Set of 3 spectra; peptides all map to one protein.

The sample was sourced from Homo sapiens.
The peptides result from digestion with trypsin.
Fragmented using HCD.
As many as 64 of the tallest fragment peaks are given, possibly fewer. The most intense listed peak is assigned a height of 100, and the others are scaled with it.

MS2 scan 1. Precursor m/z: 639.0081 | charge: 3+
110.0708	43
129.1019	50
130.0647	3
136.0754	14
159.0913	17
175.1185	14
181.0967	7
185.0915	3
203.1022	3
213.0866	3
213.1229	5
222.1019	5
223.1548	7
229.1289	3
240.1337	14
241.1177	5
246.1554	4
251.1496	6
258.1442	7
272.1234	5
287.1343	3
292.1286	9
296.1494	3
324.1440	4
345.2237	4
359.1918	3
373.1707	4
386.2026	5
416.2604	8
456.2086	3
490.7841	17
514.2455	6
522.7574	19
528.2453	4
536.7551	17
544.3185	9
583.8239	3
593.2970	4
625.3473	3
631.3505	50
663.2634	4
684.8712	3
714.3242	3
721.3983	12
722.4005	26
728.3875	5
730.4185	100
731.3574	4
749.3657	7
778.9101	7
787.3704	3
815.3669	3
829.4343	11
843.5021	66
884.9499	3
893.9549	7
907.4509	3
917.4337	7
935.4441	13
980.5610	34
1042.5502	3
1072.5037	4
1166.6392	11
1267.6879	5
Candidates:
1. KETTSTTWHIVSQAVAR (very strong)
Identified fragments: y1 at 175.12, y2 at 246.16, y3 at 345.22, y4 at 416.26, y5 at 544.32, y6 at 631.35, y7 at 730.42, y8 at 843.50, y9 at 980.56, y9 2+ at 490.78, y10 at 1166.64, y10 2+ at 583.82, y11 at 1267.69, y12 2+ at 684.87, y13 2+ at 728.39, y14 2+ at 778.91, y15 2+ at 829.43, y16 2+ at 893.95, b2 at 258.14, b3 at 359.19, b7 at 749.37, b8 at 935.44, b9 at 1072.50, b9 2+ at 536.76, b10 2+ at 593.30, y2-NH3 at 229.13, y11-H2O 2+ at 625.35, y16-H2O 2+ at 884.95, b2-H2O at 240.13, b2-NH3 at 241.12, b7-H2O at 731.36, b8-H2O at 917.43, b9-NH3 2+ at 528.25, a8 at 907.45, internal TT-H2O at 185.09, internal TT at 203.10, internal HI-CO at 223.15, internal HI at 251.15, internal SQA at 287.13, internal WH-CO at 296.15, internal WH at 324.14, internal VSQA at 386.20, immonium H at 110.07, immonium W at 159.09

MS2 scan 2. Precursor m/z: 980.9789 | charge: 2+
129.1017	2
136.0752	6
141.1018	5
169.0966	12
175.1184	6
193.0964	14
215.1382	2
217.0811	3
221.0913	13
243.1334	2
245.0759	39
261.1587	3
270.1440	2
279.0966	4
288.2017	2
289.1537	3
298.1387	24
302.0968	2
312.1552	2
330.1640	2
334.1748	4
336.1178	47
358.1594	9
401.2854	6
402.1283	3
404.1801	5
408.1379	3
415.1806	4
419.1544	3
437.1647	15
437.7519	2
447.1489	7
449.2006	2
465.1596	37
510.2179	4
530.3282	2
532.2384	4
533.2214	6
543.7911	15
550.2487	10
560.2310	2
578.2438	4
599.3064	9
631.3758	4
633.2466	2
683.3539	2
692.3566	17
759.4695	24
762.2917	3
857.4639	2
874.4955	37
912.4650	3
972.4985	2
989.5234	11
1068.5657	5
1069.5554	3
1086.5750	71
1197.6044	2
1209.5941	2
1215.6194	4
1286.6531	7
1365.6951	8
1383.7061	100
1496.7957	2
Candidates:
1. GYDEIPAEPN[Deamidated]DKTEILR (very strong)
Identified fragments: y1 at 175.12, y2 at 288.20, y3 at 401.29, y4 at 530.33, y5 at 631.38, y6 at 759.47, y7 at 874.50, y8 at 989.52, y9 at 1086.58, y9 2+ at 543.79, y10 at 1215.62, y11 at 1286.65, y12 at 1383.71, y12 2+ at 692.36, y13 at 1496.80, b2 at 221.09, b3 at 336.12, b4 at 465.16, b5 at 578.24, y7-NH3 at 857.46, y8-NH3 at 972.50, y9-H2O at 1068.57, y9-NH3 at 1069.56, y10-H2O at 1197.60, y10-H2O 2+ at 599.31, y12-H2O at 1365.70, y12-H2O 2+ at 683.35, b4-H2O at 447.15, b5-H2O at 560.23, a2 at 193.10, a4 at 437.16, a5 at 550.25, internal PA-CO at 141.10, internal PA at 169.10, internal EI-CO at 215.14, internal DE-CO at 217.08, internal EI at 243.13, internal DE at 245.08, internal YD at 279.10, internal PAE at 298.14, internal DEI at 358.16, internal YDE at 408.14, internal PAEPN[Deamidated] at 510.22, immonium Y at 136.08

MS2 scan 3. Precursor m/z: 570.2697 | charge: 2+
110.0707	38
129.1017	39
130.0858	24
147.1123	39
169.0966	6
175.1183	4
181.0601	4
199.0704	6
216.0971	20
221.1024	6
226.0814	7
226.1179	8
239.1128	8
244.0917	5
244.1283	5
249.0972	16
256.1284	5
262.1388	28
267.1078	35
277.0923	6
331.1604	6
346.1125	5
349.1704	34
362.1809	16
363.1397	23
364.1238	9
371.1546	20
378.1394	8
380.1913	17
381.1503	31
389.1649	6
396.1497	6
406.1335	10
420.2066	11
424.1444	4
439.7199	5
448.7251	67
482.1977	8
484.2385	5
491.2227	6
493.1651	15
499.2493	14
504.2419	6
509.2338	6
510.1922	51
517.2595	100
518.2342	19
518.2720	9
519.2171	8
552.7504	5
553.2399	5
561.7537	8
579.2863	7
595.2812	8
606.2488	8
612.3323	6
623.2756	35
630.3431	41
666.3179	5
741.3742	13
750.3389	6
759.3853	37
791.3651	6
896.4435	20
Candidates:
1. NEHELPASDK (very strong)
Identified fragments: y1 at 147.11, y2 at 262.14, y3 at 349.17, y4 at 420.21, y5 at 517.26, y6 at 630.34, y7 at 759.39, y8 at 896.44, y8 2+ at 448.73, b2 at 244.09, b3 at 381.15, b4 at 510.19, b5 at 623.28, b7 at 791.37, y1-H2O at 129.10, y1-NH3 at 130.09, y2-H2O at 244.13, y3-H2O at 331.16, y5-H2O at 499.25, y6-H2O at 612.33, y7-H2O at 741.37, y8-H2O 2+ at 439.72, y9-H2O 2+ at 504.24, b2-H2O at 226.08, b3-H2O at 363.14, b3-NH3 at 364.12, b4-NH3 at 493.17, b5-NH3 at 606.25, a2 at 216.10, a4 at 482.20, a5 at 595.28, prec-NH3 2+ at 561.75, internal PA at 169.10, internal EH-CO at 239.11, internal EH-H2O at 249.10, internal PAS at 256.13, internal EH at 267.11, internal HEL-H2O at 362.18, internal PASD at 371.15, internal EHE-H2O at 378.14, internal HEL at 380.19, internal EHE at 396.15, internal EHEL at 509.23, immonium H at 110.07

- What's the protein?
  Titin (TTN, Q8WZ42).